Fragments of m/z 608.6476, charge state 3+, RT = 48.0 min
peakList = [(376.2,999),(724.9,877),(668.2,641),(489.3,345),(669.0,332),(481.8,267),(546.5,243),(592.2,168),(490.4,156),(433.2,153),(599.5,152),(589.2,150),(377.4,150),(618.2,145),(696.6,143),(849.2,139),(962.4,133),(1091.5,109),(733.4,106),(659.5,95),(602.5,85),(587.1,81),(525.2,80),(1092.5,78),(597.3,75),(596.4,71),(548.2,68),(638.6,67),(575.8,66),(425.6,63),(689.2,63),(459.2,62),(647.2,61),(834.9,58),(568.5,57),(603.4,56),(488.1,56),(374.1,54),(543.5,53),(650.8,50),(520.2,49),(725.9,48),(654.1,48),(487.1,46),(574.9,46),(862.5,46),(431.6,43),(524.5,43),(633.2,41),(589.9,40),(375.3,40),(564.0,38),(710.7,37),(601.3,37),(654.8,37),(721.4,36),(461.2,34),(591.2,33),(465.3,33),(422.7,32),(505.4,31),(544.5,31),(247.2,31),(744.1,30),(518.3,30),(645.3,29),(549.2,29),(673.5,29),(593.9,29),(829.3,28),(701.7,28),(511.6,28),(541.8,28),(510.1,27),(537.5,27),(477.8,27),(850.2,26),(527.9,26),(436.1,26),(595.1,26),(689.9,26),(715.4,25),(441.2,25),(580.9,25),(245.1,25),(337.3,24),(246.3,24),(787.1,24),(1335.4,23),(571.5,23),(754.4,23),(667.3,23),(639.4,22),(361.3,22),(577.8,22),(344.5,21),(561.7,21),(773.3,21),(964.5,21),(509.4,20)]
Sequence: [+229.1629]-C[+57.0215]AMEQIEDEIK[+229.1629] (high)
Mods: a TMT 6/10/11-plex tag on the N-terminus, carbamidomethylation on C1 and a TMT 6/10/11-plex tag on K11
Precursor error: -0.1 ppm
Matched intensity: 56%
Backbone bonds with an ion: 9 of 10
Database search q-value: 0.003
Protein: Threonine--tRNA ligase 1, cytoplasmic (TARS1, P26639)
Residues: 467-477
Taxon: Homo sapiens
Measured neutral mass: 1822.921 Da
Cleavage: one end was not made by the enzyme
Order not shown by the fragments: C1-A2
Fragment assignments: 376.2 is y1, 433.2 is a2, 461.2 is b2, 481.8 is b6(2+), 489.3 is y2, 546.5 is b7(2+), 592.2 is b3, 601.3 is y3-17, 602.5 is parent-18(3+), 618.2 is y3, 659.5 is b9-18(2+), 668.2 is b9(2+), 715.4 is y4-18, 721.4 is b4, 724.9 is b10(2+), 733.4 is y4, 849.2 is b5, 850.2 is b5 isotope, 862.5 is y5, 962.4 is b6, 1091.5 is b7, 1092.5 is b7 isotope, 1335.4 is b9

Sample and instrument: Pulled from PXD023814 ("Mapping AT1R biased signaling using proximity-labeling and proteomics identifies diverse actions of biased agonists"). Sample species: Homo sapiens. Conditions of this sample: material: cells (streptavidin-enriched proximity-labeled proteins); genotype: doxycycline-inducible AT1R-APEX overexpression; extract: biotin-streptavidin enrichment; method: TMT multiplexed labeling, Orbitrap. The peptides result from digestion with trypsin. Fragmentation type: CID. Fragment m/z values are accurate only to about 0.5.